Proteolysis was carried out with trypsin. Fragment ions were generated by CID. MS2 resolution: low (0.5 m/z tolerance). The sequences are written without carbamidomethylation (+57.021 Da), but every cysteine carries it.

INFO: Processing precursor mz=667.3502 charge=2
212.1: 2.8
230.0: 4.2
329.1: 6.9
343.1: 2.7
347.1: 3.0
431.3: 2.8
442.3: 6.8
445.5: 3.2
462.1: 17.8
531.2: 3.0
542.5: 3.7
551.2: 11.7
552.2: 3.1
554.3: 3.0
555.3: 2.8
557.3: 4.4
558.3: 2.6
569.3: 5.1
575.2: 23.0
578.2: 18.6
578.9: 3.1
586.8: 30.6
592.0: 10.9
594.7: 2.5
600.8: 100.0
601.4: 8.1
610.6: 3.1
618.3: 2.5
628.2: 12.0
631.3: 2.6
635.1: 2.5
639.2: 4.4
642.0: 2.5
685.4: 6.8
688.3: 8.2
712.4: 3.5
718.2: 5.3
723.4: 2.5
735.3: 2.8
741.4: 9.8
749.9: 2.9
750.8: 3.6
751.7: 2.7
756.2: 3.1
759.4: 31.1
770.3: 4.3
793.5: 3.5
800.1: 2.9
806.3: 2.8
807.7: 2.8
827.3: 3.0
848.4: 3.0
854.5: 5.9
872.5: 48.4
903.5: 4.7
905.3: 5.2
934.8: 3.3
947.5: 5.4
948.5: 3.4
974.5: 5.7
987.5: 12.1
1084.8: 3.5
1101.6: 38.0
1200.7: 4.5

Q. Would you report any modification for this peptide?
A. None.

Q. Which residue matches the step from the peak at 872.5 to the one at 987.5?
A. The separation is 115.0, consistent with aspartate (D) at residue mass 115.0.

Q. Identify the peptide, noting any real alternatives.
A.
  LLGFGSALLDNVD - very strong, 99%

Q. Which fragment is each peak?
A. 329.1 y3-H2O, 347.1 y3, 431.3 b4, 462.1 y4, 575.2 y5, 618.3 a7, 628.2 b7-H2O, 688.3 y6, 741.4 b8-H2O, 759.4 y7 or b8, 854.5 b9-H2O, 872.5 b9, 903.5 y9, 987.5 b10, 1101.6 b11, 1200.7 b12